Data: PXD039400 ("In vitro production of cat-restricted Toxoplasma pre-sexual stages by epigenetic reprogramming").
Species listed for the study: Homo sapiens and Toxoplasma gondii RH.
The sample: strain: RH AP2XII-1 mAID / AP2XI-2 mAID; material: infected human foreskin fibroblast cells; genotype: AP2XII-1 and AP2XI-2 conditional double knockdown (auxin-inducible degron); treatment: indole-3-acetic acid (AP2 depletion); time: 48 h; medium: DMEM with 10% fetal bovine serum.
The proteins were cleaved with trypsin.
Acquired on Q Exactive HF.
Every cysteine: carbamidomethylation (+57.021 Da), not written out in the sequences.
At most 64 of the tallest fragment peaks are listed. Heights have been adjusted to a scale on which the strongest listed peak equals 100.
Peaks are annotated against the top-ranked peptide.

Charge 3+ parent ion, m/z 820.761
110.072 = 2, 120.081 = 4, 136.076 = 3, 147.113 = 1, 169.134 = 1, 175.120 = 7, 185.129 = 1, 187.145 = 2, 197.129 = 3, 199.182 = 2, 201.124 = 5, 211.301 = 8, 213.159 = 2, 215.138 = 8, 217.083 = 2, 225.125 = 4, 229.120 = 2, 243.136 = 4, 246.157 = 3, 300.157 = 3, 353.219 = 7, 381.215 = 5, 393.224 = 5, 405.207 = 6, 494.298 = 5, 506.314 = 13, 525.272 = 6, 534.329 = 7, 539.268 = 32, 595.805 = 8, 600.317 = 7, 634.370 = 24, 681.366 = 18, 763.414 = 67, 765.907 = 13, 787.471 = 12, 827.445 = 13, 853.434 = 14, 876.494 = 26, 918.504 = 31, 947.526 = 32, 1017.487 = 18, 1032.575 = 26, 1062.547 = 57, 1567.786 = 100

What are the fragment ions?
175.120 [y(1)], 246.157 [y(2)], 393.224 [y(3)], 506.314 [y(4)], 634.370 [y(5)], 763.414 [y(6)], 876.494 [y(7)], 947.526 [y(8)], 1062.547 [y(9)], 1567.786 [y(14)], 243.136 [b(2)], 300.157 [b(3)], 225.125 [b(2)-H2O], 381.215 [b(4)-H2O], 494.298 [b(5)-H2O], 215.138 [a(2)], 185.129 [int. AL], 213.159 [int. VL], 110.072 [imm H], 120.081 [imm F]

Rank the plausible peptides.
ELGVLMLHGFTAEDALEQLFAR
Certainty: 0.99

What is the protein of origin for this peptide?
2-oxoisovalerate dehydrogenase subunit alpha (TGVEG_239490, A0A125YLZ8, Toxoplasma gondii), residues 282 to 303 (not unique: other genes encoding it, 1).

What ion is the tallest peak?
m/z 1567.786: y(14), the last 14 residues (GFTAEDALEQLFAR), charge 1+.

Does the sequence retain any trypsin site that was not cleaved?
It has none.